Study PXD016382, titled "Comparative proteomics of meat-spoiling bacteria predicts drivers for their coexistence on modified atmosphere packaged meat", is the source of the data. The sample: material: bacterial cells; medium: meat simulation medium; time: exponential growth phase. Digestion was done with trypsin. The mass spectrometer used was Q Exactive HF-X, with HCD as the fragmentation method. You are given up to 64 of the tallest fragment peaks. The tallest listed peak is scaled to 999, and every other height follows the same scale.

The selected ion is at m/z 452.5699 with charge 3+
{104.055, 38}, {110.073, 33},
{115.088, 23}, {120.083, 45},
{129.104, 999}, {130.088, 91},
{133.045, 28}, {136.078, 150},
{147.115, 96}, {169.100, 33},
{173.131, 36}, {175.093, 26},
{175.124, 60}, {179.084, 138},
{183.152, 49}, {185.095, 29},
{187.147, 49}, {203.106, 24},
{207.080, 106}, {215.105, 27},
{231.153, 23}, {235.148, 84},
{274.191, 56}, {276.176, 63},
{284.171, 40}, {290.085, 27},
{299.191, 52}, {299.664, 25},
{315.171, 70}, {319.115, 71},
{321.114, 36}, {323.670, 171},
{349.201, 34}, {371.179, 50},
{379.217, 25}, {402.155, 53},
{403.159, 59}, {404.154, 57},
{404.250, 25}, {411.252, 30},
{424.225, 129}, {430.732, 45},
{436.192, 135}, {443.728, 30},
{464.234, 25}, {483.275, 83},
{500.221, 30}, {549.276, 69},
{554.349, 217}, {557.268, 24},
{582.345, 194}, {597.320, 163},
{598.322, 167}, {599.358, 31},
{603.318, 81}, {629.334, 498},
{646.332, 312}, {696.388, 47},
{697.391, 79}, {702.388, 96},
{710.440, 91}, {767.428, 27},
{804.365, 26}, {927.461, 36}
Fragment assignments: 110.073 -> H immonium, 129.104 -> y1-H2O+, 130.088 -> y1-NH3+, 133.045 -> C(cam) immonium, 147.115 -> y1+, 215.105 -> b2+, 464.234 -> y7++, 767.428 -> y6+, 927.461 -> y7+
Peptide call: VDTLC[Carbamidomethyl]NQLQHK
Conf.: fairly high, 90%
Theoretical neutral mass: 1354.6663 Da; Matched intensity: 24%; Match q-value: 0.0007; Measured neutral mass: 1354.688 Da; Order not fixed by the main ion series: V1-D2, T3-L4, N6-H10